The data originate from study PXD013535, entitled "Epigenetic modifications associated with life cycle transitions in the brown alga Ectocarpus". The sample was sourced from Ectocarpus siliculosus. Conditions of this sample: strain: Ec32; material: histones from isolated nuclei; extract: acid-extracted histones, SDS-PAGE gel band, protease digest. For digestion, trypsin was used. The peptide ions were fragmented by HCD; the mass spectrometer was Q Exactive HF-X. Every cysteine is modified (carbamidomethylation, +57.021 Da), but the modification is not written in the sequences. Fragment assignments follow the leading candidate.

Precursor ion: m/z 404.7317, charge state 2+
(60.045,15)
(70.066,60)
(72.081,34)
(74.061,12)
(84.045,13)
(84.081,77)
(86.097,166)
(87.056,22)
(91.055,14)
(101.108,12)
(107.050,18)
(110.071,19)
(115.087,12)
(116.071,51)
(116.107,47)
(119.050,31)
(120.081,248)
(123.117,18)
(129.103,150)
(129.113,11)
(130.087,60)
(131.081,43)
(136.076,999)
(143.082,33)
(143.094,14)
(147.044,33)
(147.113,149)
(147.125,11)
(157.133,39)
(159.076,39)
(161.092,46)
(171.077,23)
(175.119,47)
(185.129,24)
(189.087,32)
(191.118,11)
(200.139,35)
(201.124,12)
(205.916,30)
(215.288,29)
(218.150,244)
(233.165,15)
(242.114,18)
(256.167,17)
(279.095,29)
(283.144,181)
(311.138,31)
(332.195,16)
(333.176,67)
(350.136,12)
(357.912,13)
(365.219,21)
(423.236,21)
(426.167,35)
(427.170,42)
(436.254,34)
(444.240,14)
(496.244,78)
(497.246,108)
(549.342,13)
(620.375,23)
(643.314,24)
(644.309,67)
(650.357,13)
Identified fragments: 147.113 y1 +K, 218.150 y2 +A, 365.219 y3 +F, 436.254 y4 +A, 549.342 y5 +I, 620.375 y6 +A, 189.087 b2 +ST, 444.240 b5 +AIA, 129.103 y1-18, 130.087 y1-17, 200.139 y2-18, 201.124 y2-17, 171.077 b2-18, 242.114 b3-18, 60.045 a1, 161.092 a2, 256.167 int AIA, 332.195 int IAF, 74.061 imm. T, 84.081 imm. K-17, 86.097 imm. L/I, 101.108 imm. K, 120.081 imm. F
Potential peptides: {"STAIAFAK": "99%"}
Elemental formula: C37H61N9O11 | Monoisotopic mass: 807.4491 Da | Error: -0.3 ppm | Backbone bonds with an ion: 6 of 7 | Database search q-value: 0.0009 | Protein's organism: Ectocarpus siliculosus | Order taken from the database: S1-T2